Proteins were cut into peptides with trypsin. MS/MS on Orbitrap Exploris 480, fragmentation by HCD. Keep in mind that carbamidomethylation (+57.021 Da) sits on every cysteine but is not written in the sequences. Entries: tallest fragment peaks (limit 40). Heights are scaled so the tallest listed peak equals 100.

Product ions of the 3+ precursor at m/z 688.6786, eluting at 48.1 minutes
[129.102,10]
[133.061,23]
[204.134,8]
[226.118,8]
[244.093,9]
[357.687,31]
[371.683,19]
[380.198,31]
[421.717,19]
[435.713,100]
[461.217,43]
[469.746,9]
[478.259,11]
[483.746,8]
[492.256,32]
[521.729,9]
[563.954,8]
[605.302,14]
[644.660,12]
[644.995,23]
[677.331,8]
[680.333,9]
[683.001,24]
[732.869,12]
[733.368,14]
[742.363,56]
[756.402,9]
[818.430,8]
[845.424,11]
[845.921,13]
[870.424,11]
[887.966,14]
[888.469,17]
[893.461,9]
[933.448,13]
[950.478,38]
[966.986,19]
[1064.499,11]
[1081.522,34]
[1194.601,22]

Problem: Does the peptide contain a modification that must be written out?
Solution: No, none to report.

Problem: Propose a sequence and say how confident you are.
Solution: ADRVYHQLMGHRPQLEN, 99%

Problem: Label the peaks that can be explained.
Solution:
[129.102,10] unknown
[133.061,23] y1
[204.134,8] unknown
[226.118,8] internal PQ
[244.093,9] y2-H2O
[357.687,31] unknown
[371.683,19] b6(2+)
[380.198,31] unknown
[421.717,19] unknown
[435.713,100] b7(2+)
[461.217,43] unknown
[469.746,9] unknown
[478.259,11] unknown
[483.746,8] b8-NH3(2+)
[492.256,32] b8(2+)
[521.729,9] unknown
[563.954,8] unknown
[605.302,14] b5
[644.660,12] unknown
[644.995,23] unknown
[677.331,8] unknown
[680.333,9] unknown
[683.001,24] p-NH3(3+)
[732.869,12] b12(2+)
[733.368,14] b12(2+) isotope
[742.363,56] b6
[756.402,9] y6
[818.430,8] unknown
[845.424,11] b14(2+)
[845.921,13] b14(2+) isotope
[870.424,11] b7
[887.966,14] unknown
[888.469,17] unknown
[893.461,9] y7
[933.448,13] y8-NH3
[950.478,38] y8
[966.986,19] unknown
[1064.499,11] y9-NH3
[1081.522,34] y9
[1194.601,22] y10

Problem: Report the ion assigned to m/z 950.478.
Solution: Peak m/z 950.478 -> y8: the last 8 residues (GHRPQLEN), charge 1+.

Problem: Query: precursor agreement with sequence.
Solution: The calculated m/z comes out at 688.6779, for an error of +1.0 ppm.

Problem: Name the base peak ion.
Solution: m/z 435.713 is identified as b7(2+), representing the first 7 residues (ADRVYHQ), charge 2+.

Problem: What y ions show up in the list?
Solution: y1, y6, y7, y8, y9 and y10.